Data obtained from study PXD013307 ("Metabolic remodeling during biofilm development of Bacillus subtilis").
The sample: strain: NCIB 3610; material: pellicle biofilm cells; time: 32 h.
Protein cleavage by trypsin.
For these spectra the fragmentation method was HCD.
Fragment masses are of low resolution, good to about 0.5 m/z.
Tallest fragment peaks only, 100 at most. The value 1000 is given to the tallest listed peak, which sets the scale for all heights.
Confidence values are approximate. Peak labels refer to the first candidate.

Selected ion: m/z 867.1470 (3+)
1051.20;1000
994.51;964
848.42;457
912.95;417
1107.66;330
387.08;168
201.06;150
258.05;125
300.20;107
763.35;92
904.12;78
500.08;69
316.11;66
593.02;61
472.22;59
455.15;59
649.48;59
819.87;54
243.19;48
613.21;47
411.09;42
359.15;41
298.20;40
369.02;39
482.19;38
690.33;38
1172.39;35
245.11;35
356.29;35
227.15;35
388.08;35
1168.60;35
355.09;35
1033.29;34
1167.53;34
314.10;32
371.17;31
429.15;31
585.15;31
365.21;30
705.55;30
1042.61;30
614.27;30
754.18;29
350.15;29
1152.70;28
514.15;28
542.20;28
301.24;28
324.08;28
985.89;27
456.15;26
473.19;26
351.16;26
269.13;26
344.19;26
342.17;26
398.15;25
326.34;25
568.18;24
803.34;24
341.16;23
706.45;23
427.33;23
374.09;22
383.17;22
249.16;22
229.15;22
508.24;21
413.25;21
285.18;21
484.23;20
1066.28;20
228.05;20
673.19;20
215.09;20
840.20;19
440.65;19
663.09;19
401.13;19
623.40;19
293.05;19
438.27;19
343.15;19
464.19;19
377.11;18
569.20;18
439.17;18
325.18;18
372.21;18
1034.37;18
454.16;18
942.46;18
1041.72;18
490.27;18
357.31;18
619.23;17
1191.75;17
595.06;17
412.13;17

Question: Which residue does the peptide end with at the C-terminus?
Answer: Arginine, R.

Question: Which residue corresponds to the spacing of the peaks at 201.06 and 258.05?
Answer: The residue matching the gap of 56.99 is glycine (G), residue mass 57.02.

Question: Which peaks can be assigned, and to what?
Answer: [(649.48, "y12^2"), (763.35, "y14^2 +NI"), (848.42, "y16^2 +GL"), (912.95, "y17^2 +E"), (994.51, "y18^2 +Y"), (201.06, "b2 +AE"), (258.05, "b3 +G"), (387.08, "b4 +E"), (613.21, "b6 +IL"), (314.10, "y2-NH3"), (482.19, "b5-H2O"), (388.08, "b4+i")]

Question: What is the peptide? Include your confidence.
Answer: AEGEILYEGLNILGGNINVVSLRR
Probability correct: 99%

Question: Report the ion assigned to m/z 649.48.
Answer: m/z 649.48 is due to y12^2, that is, the last 12 residues (LGGNINVVSLRR), charge 2+.

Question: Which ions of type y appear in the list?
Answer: y12, y14, y16, y17 and y18.

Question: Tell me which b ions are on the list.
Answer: b2, b3, b4 and b6.

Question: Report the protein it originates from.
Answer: Phosphate import ATP-binding protein PstB 2 (pstB2, P46341), residues 80 to 103.